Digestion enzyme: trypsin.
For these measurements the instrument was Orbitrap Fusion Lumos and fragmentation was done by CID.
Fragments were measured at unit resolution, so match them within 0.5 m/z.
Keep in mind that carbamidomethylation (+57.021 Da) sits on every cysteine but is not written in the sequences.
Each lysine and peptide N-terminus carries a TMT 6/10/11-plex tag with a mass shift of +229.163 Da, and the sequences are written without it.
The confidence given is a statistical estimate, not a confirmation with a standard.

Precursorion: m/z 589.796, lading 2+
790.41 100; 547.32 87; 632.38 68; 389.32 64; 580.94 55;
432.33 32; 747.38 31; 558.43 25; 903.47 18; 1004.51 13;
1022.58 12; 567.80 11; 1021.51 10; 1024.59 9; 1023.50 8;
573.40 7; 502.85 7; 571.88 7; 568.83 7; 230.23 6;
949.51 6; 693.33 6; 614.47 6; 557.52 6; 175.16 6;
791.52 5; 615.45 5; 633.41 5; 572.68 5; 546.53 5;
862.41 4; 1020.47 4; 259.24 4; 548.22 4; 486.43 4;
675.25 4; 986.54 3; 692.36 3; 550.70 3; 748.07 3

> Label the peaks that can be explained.
175.16 -> y1, 389.32 -> y3, 632.38 -> y5, 747.38 -> y6, 862.41 -> y7, 432.33 -> b2, 547.32 -> b3, 675.25 -> b4, 790.41 -> b5, 903.47 -> b6, 1004.51 -> b7, 259.24 -> y2-NH3, 486.43 -> y4-H2O, 614.47 -> y5-H2O, 986.54 -> b7-H2O, 580.94 -> precursor-H2O^2+, 548.22 -> b3 isotope, 633.41 -> y5 isotope, 791.52 -> b5 isotope

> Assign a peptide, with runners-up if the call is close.
1. SDDQDLTR [99%]

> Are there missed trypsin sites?
Zero missed sites.

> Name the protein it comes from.
Mediator of RNA polymerase II transcription subunit 16 (MED16, Q9Y2X0), residues 53 to 60.